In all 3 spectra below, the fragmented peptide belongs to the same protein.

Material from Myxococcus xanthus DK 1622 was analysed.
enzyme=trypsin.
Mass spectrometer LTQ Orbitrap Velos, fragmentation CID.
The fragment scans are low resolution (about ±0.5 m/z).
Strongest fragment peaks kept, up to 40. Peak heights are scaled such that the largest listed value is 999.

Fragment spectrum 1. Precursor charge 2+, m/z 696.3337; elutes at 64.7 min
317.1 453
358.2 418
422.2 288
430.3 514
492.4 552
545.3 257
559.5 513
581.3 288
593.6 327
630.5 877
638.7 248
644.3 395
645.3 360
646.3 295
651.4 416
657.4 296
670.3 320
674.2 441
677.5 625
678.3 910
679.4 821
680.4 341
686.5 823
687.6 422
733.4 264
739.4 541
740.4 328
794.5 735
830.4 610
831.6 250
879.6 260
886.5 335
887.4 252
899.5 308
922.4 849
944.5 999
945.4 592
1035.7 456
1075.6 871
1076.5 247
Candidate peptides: {"MGQMNEAAEAVLK": "very high"}
Fragment matches: 430.3: y4; 630.5: y6; 830.4: y8; 944.5: y9; 1075.6: y10; 317.1: b3; 545.3: b5-NH3; 831.6: y8+i; 945.4: y9+i; 1076.5: y10+i

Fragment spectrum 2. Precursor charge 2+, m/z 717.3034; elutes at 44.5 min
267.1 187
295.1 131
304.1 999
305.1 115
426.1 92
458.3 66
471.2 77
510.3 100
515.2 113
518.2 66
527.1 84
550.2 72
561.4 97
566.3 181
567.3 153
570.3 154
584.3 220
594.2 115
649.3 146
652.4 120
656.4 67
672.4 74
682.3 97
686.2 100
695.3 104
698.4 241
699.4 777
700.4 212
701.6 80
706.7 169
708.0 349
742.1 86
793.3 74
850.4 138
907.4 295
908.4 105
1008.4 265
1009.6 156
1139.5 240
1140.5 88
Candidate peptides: {"MYMTGGTTEDAEK": "very high"}
Fragment matches: 793.3: y7; 850.4: y8; 907.4: y9; 1008.4: y10; 1139.5: y11; 570.3: y11^2; 295.1: b2; 426.1: b3; 527.1: b4; 584.3: b5; 561.4: y11-H2O^2; 566.3: b5-H2O; 267.1: a2; 708.0: parent-H2O^2; 908.4: y9+i; 1140.5: y11+i

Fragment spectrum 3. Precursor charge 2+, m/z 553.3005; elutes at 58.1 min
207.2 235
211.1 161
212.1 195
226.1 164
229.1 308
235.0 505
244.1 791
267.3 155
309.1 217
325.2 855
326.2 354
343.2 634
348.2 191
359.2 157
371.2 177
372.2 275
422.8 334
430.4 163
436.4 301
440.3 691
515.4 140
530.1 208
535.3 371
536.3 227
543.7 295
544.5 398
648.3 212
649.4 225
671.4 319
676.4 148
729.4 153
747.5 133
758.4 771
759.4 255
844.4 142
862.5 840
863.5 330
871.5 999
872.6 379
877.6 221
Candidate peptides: {"YALSLQADPK": "very high"}
Fragment matches: 244.1: y2; 359.2: y3; 671.4: y6; 758.4: y7; 871.5: y8; 436.4: y8^2; 235.0: b2; 348.2: b3; 676.4: b6; 747.5: b7; 862.5: b8; 226.1: y2-H2O; 729.4: b7-H2O; 844.4: b8-H2O; 207.2: a2; 544.5: parent-H2O^2; 759.4: y7+i; 863.5: b8+i; 872.6: y8+i

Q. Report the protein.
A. Tetratricopeptide repeat protein (MXAN_4208, Q1D4P0).

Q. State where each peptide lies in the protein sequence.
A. YALSLQADPK (53-62), MGQMNEAAEAVLK (77-89), MYMTGGTTEDAEK (110-122).

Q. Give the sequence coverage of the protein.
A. They account for 36 of the protein's 261 residues (14%).